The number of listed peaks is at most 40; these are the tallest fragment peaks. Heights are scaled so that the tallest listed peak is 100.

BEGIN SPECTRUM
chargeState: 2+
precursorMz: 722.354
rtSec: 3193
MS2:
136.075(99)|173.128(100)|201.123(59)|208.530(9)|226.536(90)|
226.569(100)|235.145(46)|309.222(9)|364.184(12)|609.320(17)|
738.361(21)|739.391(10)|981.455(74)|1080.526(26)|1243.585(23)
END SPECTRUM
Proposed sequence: SIYVNEEEGYLK - probable, 90%
Modifications: none; Bond coverage: 5 of 11; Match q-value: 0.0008; Neutral mass: 1442.693 Da; Order not fixed by the main ion series: S1-I2, N5-E6, E8-K12
Ions assigned:
609.320  y5
738.361  y6
981.455  y8
1080.526  y9
1243.585  y10
201.123  b2
364.184  b3
173.128  a2
136.075  immonium Y

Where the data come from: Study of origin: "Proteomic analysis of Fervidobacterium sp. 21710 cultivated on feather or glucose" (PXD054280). Experimental condition: organism: Fervidobacterium sp; strain: DSM 21710; genome: CP126500. The peptides result from digestion with trypsin. Mass spectrometer used: Orbitrap Exploris 480.